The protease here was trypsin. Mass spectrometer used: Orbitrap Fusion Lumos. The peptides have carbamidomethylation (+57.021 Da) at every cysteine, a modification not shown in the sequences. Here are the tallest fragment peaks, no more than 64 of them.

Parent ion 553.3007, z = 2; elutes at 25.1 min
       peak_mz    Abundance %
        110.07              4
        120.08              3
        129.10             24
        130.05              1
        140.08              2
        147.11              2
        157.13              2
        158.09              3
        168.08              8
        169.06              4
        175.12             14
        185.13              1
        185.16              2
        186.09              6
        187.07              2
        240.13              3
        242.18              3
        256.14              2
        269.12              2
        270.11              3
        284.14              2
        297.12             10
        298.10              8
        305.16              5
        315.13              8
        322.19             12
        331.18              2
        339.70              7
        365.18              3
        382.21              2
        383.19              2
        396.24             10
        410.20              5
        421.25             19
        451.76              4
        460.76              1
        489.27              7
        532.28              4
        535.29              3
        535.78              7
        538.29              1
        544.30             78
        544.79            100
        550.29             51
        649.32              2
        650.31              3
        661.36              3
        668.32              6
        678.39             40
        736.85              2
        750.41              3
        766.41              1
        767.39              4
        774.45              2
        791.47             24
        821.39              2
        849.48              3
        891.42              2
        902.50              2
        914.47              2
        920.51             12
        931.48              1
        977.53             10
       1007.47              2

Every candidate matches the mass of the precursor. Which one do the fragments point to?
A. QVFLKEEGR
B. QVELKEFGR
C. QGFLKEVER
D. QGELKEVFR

D
Ion types: b and y; matched: 4 for A, 4 for B, 7 for C and 15 for D.

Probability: 0.99
Peaks accounted for: immonium F (120.08); a2 (158.09); b2-H2O (168.08); b2-NH3 (169.06); y1 (175.12); b2 (186.09); internal GE (187.07); internal LK (242.18); b3-H2O (297.12); b3-NH3 (298.10); y2-NH3 (305.16); b3 (315.13); y2 (322.19); y5-NH3 2+ (331.18); y5 2+ (339.70); y6 2+ (396.24); b4-H2O (410.20); y3 (421.25); y7-H2O 2+ (451.76); y7 2+ (460.76); y8 2+ (489.27); y4-H2O (532.28); b5-H2O (538.29); precursor-H2O 2+ (544.30); precursor-NH3 2+ (544.79); y4 (550.29); y5-NH3 (661.36); b6-NH3 (668.32); y5 (678.39); b7-H2O (766.41); b7-NH3 (767.39); y6-NH3 (774.45); y6 (791.47); y7-H2O (902.50); y7 (920.51); b8 (931.48); y8 (977.53)